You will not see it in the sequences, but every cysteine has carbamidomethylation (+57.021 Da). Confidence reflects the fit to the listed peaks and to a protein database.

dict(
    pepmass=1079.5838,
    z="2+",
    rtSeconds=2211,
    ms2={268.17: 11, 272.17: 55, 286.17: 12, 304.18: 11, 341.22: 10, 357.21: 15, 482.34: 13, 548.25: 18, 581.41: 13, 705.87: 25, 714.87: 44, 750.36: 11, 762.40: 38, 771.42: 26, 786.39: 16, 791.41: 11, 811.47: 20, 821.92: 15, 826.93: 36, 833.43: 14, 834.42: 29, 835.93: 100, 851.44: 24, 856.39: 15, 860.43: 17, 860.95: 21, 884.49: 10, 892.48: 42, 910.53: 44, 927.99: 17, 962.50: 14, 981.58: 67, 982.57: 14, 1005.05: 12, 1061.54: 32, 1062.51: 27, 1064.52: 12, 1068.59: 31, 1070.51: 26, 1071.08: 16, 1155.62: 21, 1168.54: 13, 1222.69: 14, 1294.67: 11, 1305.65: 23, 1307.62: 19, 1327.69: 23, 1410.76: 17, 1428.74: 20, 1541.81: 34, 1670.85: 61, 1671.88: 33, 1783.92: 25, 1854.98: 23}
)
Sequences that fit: {"RVLIVDDVASSGDTLELATAL": "99%"}
Theoretical neutral mass: 2157.1529 Da
Intensity explained: 60%
Protein: Phosphoribosyl transferase domain protein (MXAN_1075, Q1DDD8)
Measured neutral mass: 2157.153 Da
Specificity: one end was not made by the enzyme
Order not fixed by the main ion series: R1-I4, G12-D13, T19-L21
Fragment annotation: y3 304.18, b4 482.34, b5 581.41, b7 811.47, b8 910.53, b9 981.58, b10 1068.59, b11 1155.62, b13 1327.69, b14 1428.74, b14^2 714.87, b15 1541.81, b15^2 771.42, b16 1670.85, b16^2 835.93, b17 1783.92, b17^2 892.48, b18 1854.98, b18^2 927.99, y3-H2O 286.17, y4-H2O 357.21, b14-H2O^2 705.87, b15-H2O^2 762.40, b16-H2O^2 826.93, b20-H2O^2 1005.05, prec-NH3^2 1071.08

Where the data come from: The sample was sourced from Myxococcus xanthus DK 1622. Conditions of this sample: strain: DK1622 background; material: cells. Digested with trypsin. Spectra were acquired by HCD fragmentation; the instrument was Orbitrap Exploris 480.